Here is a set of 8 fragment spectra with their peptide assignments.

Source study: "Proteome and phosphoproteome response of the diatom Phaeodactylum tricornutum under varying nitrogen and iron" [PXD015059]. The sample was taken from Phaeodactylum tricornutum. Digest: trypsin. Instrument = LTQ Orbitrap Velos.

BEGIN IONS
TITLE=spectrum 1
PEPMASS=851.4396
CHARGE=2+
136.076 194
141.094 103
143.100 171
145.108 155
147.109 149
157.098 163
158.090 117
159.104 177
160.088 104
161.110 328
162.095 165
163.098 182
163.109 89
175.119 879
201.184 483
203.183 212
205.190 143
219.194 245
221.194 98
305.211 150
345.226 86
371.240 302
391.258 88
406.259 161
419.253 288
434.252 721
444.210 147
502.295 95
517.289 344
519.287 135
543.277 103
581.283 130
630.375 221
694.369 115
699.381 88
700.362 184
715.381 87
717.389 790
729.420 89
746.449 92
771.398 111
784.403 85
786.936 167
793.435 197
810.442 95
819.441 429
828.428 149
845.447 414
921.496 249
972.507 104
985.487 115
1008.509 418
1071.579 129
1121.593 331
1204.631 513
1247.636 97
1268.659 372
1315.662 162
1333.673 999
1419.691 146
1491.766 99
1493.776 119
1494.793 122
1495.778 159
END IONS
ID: (+304.21)-EM(+15.99)LYQPTSSAVR, confident, 99%
PTMs: an iTRAQ 8-plex tag on the N-terminus and oxidation on M2 | Precursor mass error: -3.7 ppm | Organism: Phaeodactylum tricornutum
Identified fragments:
136.076: imm Y
158.090: y1-NH3
175.119: y1
305.211: tag ion
345.226: y3
406.259: a1
434.252: b1
444.210: int. PTSSA
517.289: b2-CH4SO
519.287: y5
543.277: int. PTSSAV
581.283: b2
630.375: b3-CH4SO
694.369: b3
699.381: y7-H2O
700.362: y7-NH3
717.389: y7
793.435: b4-CH4SO
819.441: precursor-CH4SO++
828.428: y8-NH3
845.447: y8
921.496: b5-CH4SO
985.487: b5
1008.509: y9
1121.593: y10
1204.631: y11-CH4SO

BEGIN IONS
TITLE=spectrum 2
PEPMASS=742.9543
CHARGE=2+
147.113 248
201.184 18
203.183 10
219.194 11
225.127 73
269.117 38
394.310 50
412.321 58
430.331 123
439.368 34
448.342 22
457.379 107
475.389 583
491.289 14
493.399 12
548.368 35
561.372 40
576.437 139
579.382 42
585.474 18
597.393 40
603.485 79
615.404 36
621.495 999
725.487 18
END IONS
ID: (+304.21)-WLSFVPK(+304.21), probable, 90%
PTMs: an iTRAQ 8-plex tag on the N-terminus and an iTRAQ 8-plex tag on K7 | Precursor mass error: -4.8 ppm | Organism: Phaeodactylum tricornutum
Identified fragments:
491.289: b1
548.368: y2

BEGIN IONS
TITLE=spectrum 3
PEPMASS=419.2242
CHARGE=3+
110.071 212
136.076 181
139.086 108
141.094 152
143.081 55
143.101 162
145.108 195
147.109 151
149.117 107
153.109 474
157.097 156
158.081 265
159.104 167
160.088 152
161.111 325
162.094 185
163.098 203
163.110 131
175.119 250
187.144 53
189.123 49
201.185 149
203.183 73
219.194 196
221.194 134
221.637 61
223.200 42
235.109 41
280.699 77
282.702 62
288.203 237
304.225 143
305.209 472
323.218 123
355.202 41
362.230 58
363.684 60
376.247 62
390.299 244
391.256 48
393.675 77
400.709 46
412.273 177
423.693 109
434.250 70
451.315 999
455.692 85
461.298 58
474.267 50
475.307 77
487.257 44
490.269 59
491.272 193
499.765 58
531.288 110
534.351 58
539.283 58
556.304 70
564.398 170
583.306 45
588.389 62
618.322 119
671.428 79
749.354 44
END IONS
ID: (+304.21)-ADFSGADLR, probable, 90%
PTMs: an iTRAQ 8-plex tag on the N-terminus | Precursor mass error: -0.3 ppm | Organism: Phaeodactylum tricornutum
Identified fragments:
175.119: y1
288.203: y2
376.247: b1
474.267: y4
491.272: b2
531.288: y5
618.322: y6

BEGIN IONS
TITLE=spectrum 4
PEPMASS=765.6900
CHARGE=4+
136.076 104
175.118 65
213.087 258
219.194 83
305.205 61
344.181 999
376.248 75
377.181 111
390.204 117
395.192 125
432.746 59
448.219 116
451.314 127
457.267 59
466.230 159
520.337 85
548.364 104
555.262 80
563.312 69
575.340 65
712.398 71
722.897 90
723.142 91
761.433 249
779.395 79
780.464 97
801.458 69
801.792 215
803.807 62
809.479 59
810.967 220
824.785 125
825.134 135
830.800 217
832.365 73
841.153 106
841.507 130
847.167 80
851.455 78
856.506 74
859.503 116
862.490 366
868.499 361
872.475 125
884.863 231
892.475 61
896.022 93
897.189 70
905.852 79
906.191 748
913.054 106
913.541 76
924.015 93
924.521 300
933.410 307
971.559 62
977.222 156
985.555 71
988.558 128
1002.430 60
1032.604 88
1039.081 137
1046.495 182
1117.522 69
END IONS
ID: (+304.21)-AAQM(+15.99)GILALM(+15.99)VHEK(+304.21)LGVSILPDL, probable, 90%
PTMs: an iTRAQ 8-plex tag on the N-terminus, oxidation on M4, oxidation on M10 and an iTRAQ 8-plex tag on K14 | Precursor mass error: -2.5 ppm | Organism: Phaeodactylum tricornutum
Identified fragments:
344.181: y3
376.248: b1
457.267: y4
575.340: b3
761.433: precursor-NH3++++
779.395: b5
801.792: b17+++
830.800: b18+++
851.455: b13++
868.499: b19+++
892.475: b6
906.191: b20+++
988.558: b7-NH3

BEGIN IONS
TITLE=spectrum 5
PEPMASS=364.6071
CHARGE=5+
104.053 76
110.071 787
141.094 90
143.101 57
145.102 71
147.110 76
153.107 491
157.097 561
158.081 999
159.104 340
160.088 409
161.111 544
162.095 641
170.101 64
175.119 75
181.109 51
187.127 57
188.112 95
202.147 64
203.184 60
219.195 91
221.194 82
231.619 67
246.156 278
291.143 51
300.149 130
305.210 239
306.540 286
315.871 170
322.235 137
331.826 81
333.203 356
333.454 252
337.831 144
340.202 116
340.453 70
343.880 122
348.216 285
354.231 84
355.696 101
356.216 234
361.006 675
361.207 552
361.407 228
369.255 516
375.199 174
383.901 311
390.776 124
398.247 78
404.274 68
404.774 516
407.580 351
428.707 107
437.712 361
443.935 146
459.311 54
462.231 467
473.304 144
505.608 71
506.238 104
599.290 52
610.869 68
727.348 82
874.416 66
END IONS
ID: (+304.21)-K(+304.21)AHFGAHSEAR, confident, 99%
PTMs: an iTRAQ 8-plex tag on the N-terminus and an iTRAQ 8-plex tag on K1 | Precursor mass error: -6.5 ppm | Organism: Phaeodactylum tricornutum
Identified fragments:
110.071: imm H
175.119: y1
231.619: y4++
246.156: y2
291.143: y5-H2O++
300.149: y5++
305.210: tag ion
315.871: b3+++
337.831: y9+++
361.006: precursor-H2O^5
361.207: precursor-NH3^5
361.407: precursor-NH3^5 isotope
369.255: b1++
375.199: y3
383.901: b5+++
404.774: b2++
407.580: b6+++
428.707: y8-H2O++
437.712: y8++
462.231: y4
473.304: b3++
506.238: y9++
599.290: y5
610.869: b6++
727.348: y7
874.416: y8

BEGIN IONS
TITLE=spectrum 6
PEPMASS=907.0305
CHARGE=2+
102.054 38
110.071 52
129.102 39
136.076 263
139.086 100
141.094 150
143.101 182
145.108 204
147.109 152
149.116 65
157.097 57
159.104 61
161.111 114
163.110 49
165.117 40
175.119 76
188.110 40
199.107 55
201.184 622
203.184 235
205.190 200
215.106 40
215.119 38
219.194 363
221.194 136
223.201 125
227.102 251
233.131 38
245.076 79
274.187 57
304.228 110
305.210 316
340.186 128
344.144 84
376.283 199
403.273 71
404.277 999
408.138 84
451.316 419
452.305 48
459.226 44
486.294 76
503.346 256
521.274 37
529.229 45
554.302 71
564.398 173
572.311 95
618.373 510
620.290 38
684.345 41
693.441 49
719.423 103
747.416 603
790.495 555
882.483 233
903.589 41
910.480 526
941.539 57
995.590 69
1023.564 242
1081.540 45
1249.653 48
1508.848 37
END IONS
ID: (+304.21)-VVDEYLPEIK(+304.21), confident, 99%
PTMs: an iTRAQ 8-plex tag on the N-terminus and an iTRAQ 8-plex tag on K10 | Precursor mass error: -1.6 ppm | Organism: Phaeodactylum tricornutum
Identified fragments:
102.054: imm E
136.076: imm Y
199.107: int. PE-CO
227.102: int. PE
245.076: int. DE
305.210: tag ion
340.186: int. LPE
344.144: int. VDE
376.283: a1
404.277: b1
408.138: int. DEY
451.316: y1
503.346: b2
564.398: y2
618.373: b3
693.441: y3
719.423: a4
747.416: b4
790.495: y4
882.483: a5
910.480: b5
1023.564: b6
1249.653: b8

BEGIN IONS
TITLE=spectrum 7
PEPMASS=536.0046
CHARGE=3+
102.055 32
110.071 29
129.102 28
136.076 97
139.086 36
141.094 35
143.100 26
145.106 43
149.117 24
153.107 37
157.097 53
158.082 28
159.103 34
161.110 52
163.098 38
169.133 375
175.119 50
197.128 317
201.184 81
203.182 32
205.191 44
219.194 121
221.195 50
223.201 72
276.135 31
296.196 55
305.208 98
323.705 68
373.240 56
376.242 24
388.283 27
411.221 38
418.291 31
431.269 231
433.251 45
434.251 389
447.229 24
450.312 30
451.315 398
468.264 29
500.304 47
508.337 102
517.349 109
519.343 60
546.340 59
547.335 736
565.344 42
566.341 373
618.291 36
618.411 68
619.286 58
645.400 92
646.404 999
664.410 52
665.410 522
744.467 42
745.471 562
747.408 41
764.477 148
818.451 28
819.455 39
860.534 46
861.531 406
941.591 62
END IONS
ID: (+304.21)-EIVVPVVDK(+304.21), confident, 99%
PTMs: an iTRAQ 8-plex tag on the N-terminus and an iTRAQ 8-plex tag on K9 | Precursor mass error: -2.7 ppm | Organism: Phaeodactylum tricornutum
Identified fragments:
102.055: imm E
169.133: int. VP-CO
197.128: int. VP
296.196: int. VVP
305.208: tag ion
411.221: int. PVVD
431.269: y5++
434.251: b1
451.315: y1
519.343: a2
547.335: b2
566.341: y2
618.411: a3
646.404: b3
665.410: y3
745.471: b4
764.477: y4
861.531: y5
941.591: b6

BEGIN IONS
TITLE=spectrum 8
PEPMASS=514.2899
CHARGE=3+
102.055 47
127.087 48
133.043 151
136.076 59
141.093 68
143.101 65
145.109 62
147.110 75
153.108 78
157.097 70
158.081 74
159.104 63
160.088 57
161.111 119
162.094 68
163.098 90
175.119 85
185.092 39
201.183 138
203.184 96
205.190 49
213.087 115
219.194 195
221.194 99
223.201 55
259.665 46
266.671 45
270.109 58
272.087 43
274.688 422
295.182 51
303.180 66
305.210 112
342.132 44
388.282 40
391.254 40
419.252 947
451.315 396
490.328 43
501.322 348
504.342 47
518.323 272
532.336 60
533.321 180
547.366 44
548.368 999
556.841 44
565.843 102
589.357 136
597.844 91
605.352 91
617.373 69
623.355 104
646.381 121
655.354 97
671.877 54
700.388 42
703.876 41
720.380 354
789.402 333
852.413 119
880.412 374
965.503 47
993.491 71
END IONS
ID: (+304.21)-NVSDC(+57.02)LPK(+304.21), confident, 99%
PTMs: an iTRAQ 8-plex tag on the N-terminus, carbamidomethylation on C5 and an iTRAQ 8-plex tag on K8 | Precursor mass error: -4.0 ppm | Organism: Phaeodactylum tricornutum
Identified fragments:
133.043: imm C(cam)
274.688: y2++
305.210: tag ion
391.254: a1
419.252: b1
451.315: y1
490.328: a2
518.323: b2
548.368: y2
605.352: b3
720.380: b4
852.413: a5
880.412: b5
965.503: a6
993.491: b6